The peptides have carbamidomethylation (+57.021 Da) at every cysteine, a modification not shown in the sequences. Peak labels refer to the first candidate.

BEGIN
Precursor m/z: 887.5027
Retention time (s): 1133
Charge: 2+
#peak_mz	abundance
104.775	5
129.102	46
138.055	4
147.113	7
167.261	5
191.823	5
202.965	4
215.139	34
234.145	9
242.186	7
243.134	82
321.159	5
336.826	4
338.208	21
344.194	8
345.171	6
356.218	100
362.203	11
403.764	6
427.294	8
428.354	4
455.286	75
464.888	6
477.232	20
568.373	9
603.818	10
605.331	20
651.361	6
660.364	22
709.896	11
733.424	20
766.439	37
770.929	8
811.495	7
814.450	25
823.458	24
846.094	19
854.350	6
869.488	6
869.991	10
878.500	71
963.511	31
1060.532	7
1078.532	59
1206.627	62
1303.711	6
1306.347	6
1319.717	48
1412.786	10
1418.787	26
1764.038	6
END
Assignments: 147.113 is y(1); 234.145 is y(2); 362.203 is y(3); 477.232 is y(4); 605.331 is y(5); 733.424 is y(6); 963.511 is y(8); 1078.532 is y(9); 1206.627 is y(10); 603.818 is y(10)(2+); 1319.717 is y(11); 660.364 is y(11)(2+); 1418.787 is y(12); 709.896 is y(12)(2+); 766.439 is y(13)(2+); 243.134 is b(2); 356.218 is b(3); 455.286 is b(4); 568.373 is b(5); 811.495 is b(7); 1412.786 is b(12); 770.929 is b(13)(2+); 814.450 is b(14)(2+); 129.102 is y(1)-H2O; 344.194 is y(3)-H2O; 1060.532 is y(9)-H2O; 651.361 is y(11)-H2O(2+); 338.208 is b(3)-H2O; 215.139 is a(2); 427.294 is a(4); 878.500 is precursor-H2O(2+); 242.186 is internal IK
Proposed sequence: EIIVIKDTEKKDQSK (99%)
Mods: none
Chemical formula: C77H136N20O27
Calculated mass: 1772.9884 Da
Share of listed intensity explained: 87%
Bonds covered: 12 of 14
Protein: A-kinase anchor protein 4 (AKAP4, Q5JQC9)
Position in protein: 78-92
Taxon: Homo sapiens
Measured neutral mass: 1772.991 Da
Order not fixed by the main ion series: E1-I2, T8-E9

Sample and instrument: The sample originates from Homo sapiens. The sample: material: ejaculated spermatozoa. Peptides were produced with trypsin as the protease. MS2 fragmentation method: HCD.